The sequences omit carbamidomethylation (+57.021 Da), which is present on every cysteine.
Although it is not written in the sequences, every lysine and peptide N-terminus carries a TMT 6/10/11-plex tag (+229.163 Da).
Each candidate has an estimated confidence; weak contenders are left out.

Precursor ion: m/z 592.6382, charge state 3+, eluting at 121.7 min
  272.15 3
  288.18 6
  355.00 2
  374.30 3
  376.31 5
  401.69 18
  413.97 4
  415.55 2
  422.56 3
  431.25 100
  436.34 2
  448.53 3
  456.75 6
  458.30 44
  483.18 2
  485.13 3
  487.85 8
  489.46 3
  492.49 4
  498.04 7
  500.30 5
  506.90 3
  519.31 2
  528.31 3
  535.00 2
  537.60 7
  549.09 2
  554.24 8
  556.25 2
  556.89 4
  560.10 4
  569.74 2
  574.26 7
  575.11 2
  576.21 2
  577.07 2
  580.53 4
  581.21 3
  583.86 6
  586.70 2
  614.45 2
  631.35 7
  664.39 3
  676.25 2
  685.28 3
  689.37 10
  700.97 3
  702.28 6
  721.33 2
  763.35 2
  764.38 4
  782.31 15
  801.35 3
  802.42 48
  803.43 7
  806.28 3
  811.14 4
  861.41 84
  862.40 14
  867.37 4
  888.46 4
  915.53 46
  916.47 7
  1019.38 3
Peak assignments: 288.18 (y2); 764.38 (y6); 861.41 (y7); 431.25 (y7(2+)); 487.85 (y8(2+)); 574.26 (b3); 689.37 (b4); 802.42 (b5); 401.69 (b5(2+)); 915.53 (b6); 458.30 (b6(2+)); 575.11 (b3 M+1); 803.43 (b5 M+1); 862.40 (y7 M+1); 916.47 (b6 M+1)
Candidate: LACDLLPCNSDLR 0.99
Mods: only the fixed ones
Molecular formula: C71[13C]4H127N20[15N]O24S2
Precursor error: +1.1 ppm
Backbone bonds with an ion: 6 of 12
Protein: Ankyrin repeat domain-containing protein 39 (ANKRD39, Q53RE8)
Protein positions: 166-178
Precursor neutral mass: 1774.893 Da
Order not shown by the fragments: L1-C3, C8-D11, L12-R13

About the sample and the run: The sample comes from Homo sapiens. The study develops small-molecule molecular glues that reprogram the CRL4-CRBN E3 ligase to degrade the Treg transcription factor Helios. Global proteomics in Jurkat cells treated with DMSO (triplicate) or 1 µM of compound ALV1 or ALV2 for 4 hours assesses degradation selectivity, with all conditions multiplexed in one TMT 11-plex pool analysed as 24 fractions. Sample conditions: run type: fraction series; strain: Jurkat; material: cells; health: T-cell acute lymphoblastic leukemia cell line; time: 4 hours; tmt channels: vehicle (DMSO) x3, ALV1 1 µM, ALV2 1 µM; fraction: 1. Digestion of the proteins employed trypsin. Fragmentation by CID; spectra measured on Orbitrap Fusion Lumos. Low-resolution MS/MS; allow 0.5 m/z on fragment masses.